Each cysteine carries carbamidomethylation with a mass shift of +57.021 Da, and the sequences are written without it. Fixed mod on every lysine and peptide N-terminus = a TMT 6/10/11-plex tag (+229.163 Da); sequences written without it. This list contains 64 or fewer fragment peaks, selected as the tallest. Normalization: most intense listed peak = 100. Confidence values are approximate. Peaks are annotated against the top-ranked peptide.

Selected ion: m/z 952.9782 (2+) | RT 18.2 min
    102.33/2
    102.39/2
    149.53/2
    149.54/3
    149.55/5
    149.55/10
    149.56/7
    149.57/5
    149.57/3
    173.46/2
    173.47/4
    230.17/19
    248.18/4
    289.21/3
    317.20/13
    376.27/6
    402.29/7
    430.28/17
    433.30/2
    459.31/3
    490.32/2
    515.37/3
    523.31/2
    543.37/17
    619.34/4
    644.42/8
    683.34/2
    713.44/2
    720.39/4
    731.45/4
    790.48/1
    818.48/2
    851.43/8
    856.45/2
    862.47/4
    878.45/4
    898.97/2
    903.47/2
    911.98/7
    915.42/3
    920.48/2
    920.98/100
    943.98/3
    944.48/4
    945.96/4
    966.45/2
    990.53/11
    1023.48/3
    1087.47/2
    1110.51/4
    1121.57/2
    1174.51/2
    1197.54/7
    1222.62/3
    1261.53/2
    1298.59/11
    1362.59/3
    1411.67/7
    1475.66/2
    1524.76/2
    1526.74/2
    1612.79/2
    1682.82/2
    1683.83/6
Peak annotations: 230.17 cleaved tag | 289.21 a1 | 317.20 b1 | 376.27 y1 | 402.29 a2 | 430.28 b2 | 459.31 y2-CH4SO | 515.37 a3 | 523.31 y2 | 543.37 b3 | 619.34 y3-CH4SO | 644.42 b4 | 683.34 y3 | 713.44 b5-H2O | 720.39 y4-CH4SO | 731.45 b5 | 790.48 a6 | 818.48 b6 | 851.43 y5-CH4SO | 915.42 y5 | 920.98 precursor-CH4SO^2 | 943.98 precursor-H2O^2 | 944.48 precursor-H2O^2 iso1 | 966.45 y6-CH4SO | 990.53 b8 | 1023.48 y7-CH4SO | 1087.47 y7 | 1110.51 y8-CH4SO | 1121.57 b9 | 1174.51 y8 | 1197.54 y9-CH4SO | 1222.62 b10 | 1261.53 y9 | 1298.59 y10-CH4SO | 1362.59 y10 | 1411.67 y11-CH4SO | 1475.66 y11 | 1524.76 y12-CH4SO
What it could be: {"SIITSSGDMTCM[+15.9949]K": "99%"}
Formula: C72[13C]8H139N17[15N]2O27S3
Intensity explained: 77%
Cleavages seen: 11 of 12
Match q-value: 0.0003
From protein: G protein beta subunit-like protein (CTHT_0026600, G0S6L1)
Protein positions: 173-185
Organism: Chaetomium thermophilum
Neutral mass: 1903.942 Da
Residues whose order the peaks leave open: G7-D8

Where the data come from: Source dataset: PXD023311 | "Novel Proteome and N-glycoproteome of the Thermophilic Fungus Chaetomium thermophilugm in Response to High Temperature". The sample derives from Thermochaetoides thermophila. Conditions of this sample: strain: CGMCC 3.17990; material: mycelium; medium: CCM medium; time: 3 days growth; temperature: 30, 50 and 55 °C mixed in one TMT set; fraction: 8. Digestion protease: trypsin. Instrument = Q Exactive Plus; fragmentation = HCD.